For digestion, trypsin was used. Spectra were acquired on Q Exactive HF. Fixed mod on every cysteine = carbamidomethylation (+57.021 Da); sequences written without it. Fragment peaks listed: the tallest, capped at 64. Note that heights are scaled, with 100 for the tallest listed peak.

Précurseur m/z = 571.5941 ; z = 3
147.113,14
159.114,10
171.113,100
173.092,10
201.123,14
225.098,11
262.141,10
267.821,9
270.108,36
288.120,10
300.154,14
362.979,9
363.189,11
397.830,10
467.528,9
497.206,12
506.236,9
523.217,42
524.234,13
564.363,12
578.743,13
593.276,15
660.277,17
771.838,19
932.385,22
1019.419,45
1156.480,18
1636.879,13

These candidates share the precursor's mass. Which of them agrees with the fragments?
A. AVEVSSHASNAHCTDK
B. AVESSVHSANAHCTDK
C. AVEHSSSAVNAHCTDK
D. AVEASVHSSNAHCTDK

Choice D (AVEASVHSSNAHCTDK).

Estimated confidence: secure
Peak labels:
147.113	y1
262.141	y2
363.189	y3
523.217	y4
660.277	y5
932.385	y8
1019.419	y9
1156.480	y10
578.743	y10^2
771.838	y14^2
171.113	b2
300.154	b3
173.092	y3-H2O^2
225.098	int HS
270.108	int EAS-H2O
288.120	int EAS